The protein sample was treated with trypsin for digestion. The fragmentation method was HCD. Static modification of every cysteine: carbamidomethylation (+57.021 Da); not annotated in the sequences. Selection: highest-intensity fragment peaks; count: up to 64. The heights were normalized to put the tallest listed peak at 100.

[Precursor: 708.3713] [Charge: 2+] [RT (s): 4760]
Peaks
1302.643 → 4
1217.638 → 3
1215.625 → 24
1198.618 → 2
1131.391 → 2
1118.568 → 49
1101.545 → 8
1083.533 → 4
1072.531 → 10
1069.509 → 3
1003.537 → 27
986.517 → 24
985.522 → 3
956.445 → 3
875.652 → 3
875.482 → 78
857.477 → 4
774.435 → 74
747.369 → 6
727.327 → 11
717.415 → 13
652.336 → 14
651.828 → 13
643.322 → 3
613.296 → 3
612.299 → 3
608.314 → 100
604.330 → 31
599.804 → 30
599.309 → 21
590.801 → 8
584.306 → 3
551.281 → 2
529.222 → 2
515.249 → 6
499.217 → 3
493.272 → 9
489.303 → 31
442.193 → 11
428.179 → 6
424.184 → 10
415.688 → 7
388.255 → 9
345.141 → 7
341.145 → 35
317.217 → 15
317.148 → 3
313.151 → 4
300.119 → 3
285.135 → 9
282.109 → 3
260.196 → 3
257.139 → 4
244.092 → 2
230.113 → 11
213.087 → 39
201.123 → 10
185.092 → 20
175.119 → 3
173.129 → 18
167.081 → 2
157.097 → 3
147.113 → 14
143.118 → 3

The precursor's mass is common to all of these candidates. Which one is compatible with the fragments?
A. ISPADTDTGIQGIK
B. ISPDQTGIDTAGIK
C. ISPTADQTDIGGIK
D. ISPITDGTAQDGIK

The answer is B. The b and y ion matches total 9 for A, 16 for B, 9 for C and 9 for D.

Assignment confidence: confident, 99%
Annotated peaks: 608.314: y12++, 875.482: y9, 774.435: y8, 1118.568: y11, 213.087: int(PD), 341.145: int(PDQ), 604.330: y6, 489.303: y5, 599.804: y12-NH3++, 1003.537: y10, 986.517: y10-NH3, 1215.625: y12, 599.309: y12-H2O++, 185.092: int(SP), 173.129: a2, 317.217: y3, 147.113: y1, 652.336: y13++ iso1, 717.415: y7, 651.828: y13++, 230.113: int(QT), 442.193: int(PDQT), 201.123: b2, 388.255: y4, 493.272: y10-H2O++, 1101.545: y11-NH3, 345.141: int(DQT), 428.179: int(SPDQ), 1302.643: y13, 857.477: y9-H2O, 260.196: y2, 985.522: y10-H2O, 499.217: int(PDQTG), 157.097: int(SP-CO), 300.119: int(SPD), 643.322: y13-NH3++, 282.109: int(SPD-H2O), 612.299: int(PDQTGI), 244.092: int(DQ), 167.081: int(SP-H2O)